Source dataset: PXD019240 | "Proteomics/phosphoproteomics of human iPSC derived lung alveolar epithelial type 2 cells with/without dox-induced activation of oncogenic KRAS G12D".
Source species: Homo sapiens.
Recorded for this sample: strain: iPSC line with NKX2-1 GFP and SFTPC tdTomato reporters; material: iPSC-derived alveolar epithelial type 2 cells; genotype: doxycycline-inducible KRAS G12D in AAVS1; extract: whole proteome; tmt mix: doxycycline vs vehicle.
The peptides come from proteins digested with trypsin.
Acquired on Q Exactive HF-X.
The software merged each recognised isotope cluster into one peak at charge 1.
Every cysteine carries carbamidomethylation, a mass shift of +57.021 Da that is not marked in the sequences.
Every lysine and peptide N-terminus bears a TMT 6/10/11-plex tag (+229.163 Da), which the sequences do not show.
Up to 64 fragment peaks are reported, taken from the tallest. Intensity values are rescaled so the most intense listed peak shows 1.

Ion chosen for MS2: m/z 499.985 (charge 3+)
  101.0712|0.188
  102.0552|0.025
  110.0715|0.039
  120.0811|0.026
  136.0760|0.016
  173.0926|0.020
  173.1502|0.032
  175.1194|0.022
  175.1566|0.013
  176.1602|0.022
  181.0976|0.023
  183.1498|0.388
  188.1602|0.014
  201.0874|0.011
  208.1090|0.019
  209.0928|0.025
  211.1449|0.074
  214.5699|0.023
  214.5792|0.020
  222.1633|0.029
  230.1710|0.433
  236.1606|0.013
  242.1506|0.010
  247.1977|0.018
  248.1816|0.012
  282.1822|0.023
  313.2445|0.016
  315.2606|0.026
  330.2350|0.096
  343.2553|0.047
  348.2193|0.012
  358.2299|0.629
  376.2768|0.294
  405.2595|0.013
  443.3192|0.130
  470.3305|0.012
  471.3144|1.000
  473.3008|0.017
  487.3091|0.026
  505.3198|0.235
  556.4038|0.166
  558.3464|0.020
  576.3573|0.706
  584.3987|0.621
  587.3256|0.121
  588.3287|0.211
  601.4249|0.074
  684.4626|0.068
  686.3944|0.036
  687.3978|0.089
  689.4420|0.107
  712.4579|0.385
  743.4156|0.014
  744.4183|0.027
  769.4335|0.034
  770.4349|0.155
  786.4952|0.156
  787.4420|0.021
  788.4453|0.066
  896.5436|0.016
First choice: QLIQPIAEK
Confidence in the match: 0.99
Also possible: none
Modifications: only the fixed ones; Calculated mass: 1496.9332 Da; Matched intensity: 81%; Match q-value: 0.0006; Protein match: Nucleoredoxin (NXN, Q6DKJ4); Position in protein: 346-354
Explained peaks:
  101.0712|0.188 [imm Q]
  102.0552|0.025 [imm E]
  110.0715|0.039 [?]
  120.0811|0.026 [?]
  136.0760|0.016 [?]
  173.0926|0.020 [int AE-CO]
  173.1502|0.032 [?]
  175.1194|0.022 [?]
  175.1566|0.013 [?]
  176.1602|0.022 [?]
  181.0976|0.023 [?]
  183.1498|0.388 [int PI-CO]
  188.1602|0.014 [?]
  201.0874|0.011 [int AE]
  208.1090|0.019 [?]
  209.0928|0.025 [?]
  211.1449|0.074 [int PI]
  214.5699|0.023 [?]
  214.5792|0.020 [?]
  222.1633|0.029 [?]
  230.1710|0.433 [intact tag]
  236.1606|0.013 [?]
  242.1506|0.010 [int IQ]
  247.1977|0.018 [?]
  248.1816|0.012 [?]
  282.1822|0.023 [int PIA]
  313.2445|0.016 [?]
  315.2606|0.026 [?]
  330.2350|0.096 [a(1)+]
  343.2553|0.047 [?]
  348.2193|0.012 [?]
  358.2299|0.629 [b(1)+]
  376.2768|0.294 [y(1)+]
  405.2595|0.013 [?]
  443.3192|0.130 [a(2)+]
  470.3305|0.012 [?]
  471.3144|1.000 [b(2)+]
  473.3008|0.017 [?]
  487.3091|0.026 [y(2)-H2O+]
  505.3198|0.235 [y(2)+]
  556.4038|0.166 [a(3)+]
  558.3464|0.020 [y(3)-H2O+]
  576.3573|0.706 [y(3)+]
  584.3987|0.621 [b(3)+]
  587.3256|0.121 [?]
  588.3287|0.211 [?]
  601.4249|0.074 [?]
  684.4626|0.068 [a(4)+]
  686.3944|0.036 [?]
  687.3978|0.089 [?]
  689.4420|0.107 [y(4)+]
  712.4579|0.385 [b(4)+]
  743.4156|0.014 [?]
  744.4183|0.027 [?]
  769.4335|0.034 [?]
  770.4349|0.155 [?]
  786.4952|0.156 [y(5)+]
  787.4420|0.021 [?]
  788.4453|0.066 [?]
  896.5436|0.016 [y(6)-H2O+]